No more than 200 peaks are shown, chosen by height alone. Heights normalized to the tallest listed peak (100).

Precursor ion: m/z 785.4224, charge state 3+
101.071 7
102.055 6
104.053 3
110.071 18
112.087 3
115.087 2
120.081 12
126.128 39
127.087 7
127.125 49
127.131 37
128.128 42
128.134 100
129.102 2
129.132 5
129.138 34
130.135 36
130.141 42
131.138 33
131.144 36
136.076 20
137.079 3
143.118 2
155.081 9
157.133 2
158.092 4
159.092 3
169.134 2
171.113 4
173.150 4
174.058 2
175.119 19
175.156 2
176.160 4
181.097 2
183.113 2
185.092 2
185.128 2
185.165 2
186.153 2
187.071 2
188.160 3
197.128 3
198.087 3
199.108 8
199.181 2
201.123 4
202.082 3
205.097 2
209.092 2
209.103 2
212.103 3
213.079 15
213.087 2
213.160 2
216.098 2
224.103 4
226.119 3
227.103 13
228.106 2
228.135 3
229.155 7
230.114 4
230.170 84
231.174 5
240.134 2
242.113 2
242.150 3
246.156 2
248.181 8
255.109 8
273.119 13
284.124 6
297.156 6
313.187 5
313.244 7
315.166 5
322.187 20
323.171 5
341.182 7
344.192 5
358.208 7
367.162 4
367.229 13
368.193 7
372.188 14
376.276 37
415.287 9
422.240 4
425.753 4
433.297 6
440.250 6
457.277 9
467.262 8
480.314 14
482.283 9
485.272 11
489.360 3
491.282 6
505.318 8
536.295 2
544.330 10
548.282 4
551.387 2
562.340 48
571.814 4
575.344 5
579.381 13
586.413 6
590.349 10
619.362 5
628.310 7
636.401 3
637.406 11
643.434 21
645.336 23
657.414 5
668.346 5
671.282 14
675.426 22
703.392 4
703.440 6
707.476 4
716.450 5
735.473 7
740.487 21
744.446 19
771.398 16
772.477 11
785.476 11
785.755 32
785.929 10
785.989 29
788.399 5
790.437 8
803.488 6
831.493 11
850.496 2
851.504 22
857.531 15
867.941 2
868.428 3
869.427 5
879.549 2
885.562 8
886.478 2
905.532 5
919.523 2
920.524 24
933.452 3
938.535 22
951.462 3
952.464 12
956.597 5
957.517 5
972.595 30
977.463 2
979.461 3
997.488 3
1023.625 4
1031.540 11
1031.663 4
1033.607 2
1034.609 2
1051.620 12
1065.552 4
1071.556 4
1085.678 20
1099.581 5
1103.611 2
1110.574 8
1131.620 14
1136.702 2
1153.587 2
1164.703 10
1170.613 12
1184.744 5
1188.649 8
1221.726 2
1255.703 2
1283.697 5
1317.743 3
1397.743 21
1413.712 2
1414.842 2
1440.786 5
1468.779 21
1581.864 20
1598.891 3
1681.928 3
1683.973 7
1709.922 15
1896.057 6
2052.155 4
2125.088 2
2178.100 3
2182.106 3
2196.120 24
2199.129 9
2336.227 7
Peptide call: (+42.01)-MERPDK(+229.16)AALNALQPPEFR (99%)
PTMs: acetylation on the N-terminus and a TMT 6/10/11-plex tag on K6; Chemical formula: C101[13C]4H169N28[15N]O30S; Theoretical neutral mass: 2353.2415 Da; Mass error: +1.6 ppm; Intensity explained: 41%; Bond coverage: 15 of 17; Neutral mass: 2353.245 Da; Order taken from the database: P4-D5, K6-A7
Peak annotations: {"175.119": "y(1)", "322.187": "y(2)", "226.119": "y(3)++", "548.282": "y(4)", "645.336": "y(5)", "323.171": "y(5)++", "886.478": "y(7)", "957.517": "y(8)", "1071.556": "y(9)", "1683.973": "y(13)", "1896.057": "y(15)", "2052.155": "y(16)", "174.058": "b(1)", "671.282": "b(5)", "1099.581": "b(7)", "1170.613": "b(8)", "1283.697": "b(9)", "1397.743": "b(10)", "1468.779": "b(11)", "1581.864": "b(12)", "1709.922": "b(13)", "158.092": "y(1)-NH3", "628.310": "y(5)-NH3", "1153.587": "b(8)-NH3", "1255.703": "a(9)", "1440.786": "a(11)", "1681.928": "a(13)", "101.071": "imm Q", "102.055": "imm E", "104.053": "imm M", "112.087": "imm R-NH3", "120.081": "imm F", "230.170": "cleaved tag", "126.128": "reporter", "127.125": "reporter", "127.131": "reporter", "128.128": "reporter", "128.134": "reporter", "129.132": "reporter", "129.138": "reporter", "130.135": "reporter", "130.141": "reporter", "131.138": "reporter", "131.144": "reporter", "231.174": "cleaved tag isotope"}

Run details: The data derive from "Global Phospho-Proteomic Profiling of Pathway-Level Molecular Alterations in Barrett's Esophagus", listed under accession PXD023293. Origin (species): Homo sapiens. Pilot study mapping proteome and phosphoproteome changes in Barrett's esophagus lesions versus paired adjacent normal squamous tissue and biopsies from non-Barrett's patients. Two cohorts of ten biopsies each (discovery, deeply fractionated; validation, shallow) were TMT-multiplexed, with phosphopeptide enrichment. Biopsies lysed in 8 M urea, homogenized, reduced/alkylated, trypsin digested, TMT-11plex labelled and pooled; offline reverse-phase fractionation (discovery cohort); TiO2 phosphopeptide enrichment; Easy nLC 1200 nanoflow LC on Q Exactive HF-X, HCD; MaxQuant search. Recorded for this sample: material: esophageal biopsy; multiplexed: Barrett's esophagus, paired adjacent normal and non-Barrett's control biopsies. Protease: trypsin. Mass spectrometer used: Q Exactive HF-X. The software merged each recognised isotope cluster into one peak at charge 1.